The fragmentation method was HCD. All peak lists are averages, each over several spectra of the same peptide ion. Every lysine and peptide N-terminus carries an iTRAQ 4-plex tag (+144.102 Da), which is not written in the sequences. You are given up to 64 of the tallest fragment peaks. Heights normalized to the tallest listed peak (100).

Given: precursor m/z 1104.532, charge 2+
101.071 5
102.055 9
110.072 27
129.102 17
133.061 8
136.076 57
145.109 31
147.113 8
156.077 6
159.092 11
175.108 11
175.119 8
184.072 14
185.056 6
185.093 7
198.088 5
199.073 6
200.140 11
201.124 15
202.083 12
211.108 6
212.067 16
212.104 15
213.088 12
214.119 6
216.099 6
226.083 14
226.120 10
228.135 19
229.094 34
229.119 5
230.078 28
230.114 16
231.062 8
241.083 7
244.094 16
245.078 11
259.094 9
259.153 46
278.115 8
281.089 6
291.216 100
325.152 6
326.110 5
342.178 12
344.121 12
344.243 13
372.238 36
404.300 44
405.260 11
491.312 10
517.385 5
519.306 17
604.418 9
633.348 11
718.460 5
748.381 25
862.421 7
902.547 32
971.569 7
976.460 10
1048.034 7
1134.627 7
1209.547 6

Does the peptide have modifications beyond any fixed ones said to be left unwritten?
Yep: phosphorylation on S9.

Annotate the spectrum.
imm Y = 136.076, intact tag = 145.109, int(SN-H2O) = 184.072, int(PS) = 185.093, int(SL) = 201.124, int(SN) = 202.083, int(NN) = 229.094, int(ND) = 230.078, b1 = 259.153, int(NY) = 278.115, y1 = 291.216, int(NDN) = 344.121, a2 = 344.243, b2 = 372.238, y2 = 404.300, a3 = 491.312, y3 = 517.385, b3 = 519.306, y4 = 604.418, b4 = 633.348, y5 = 718.460, b5 = 748.381, b6 = 862.421, y7 = 902.547, y8-H3PO4 = 971.569, b7 = 976.460, y9-H3PO4 = 1134.627

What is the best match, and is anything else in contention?
NIFNDNNYS[Phospho]PSNSLLK (0.95)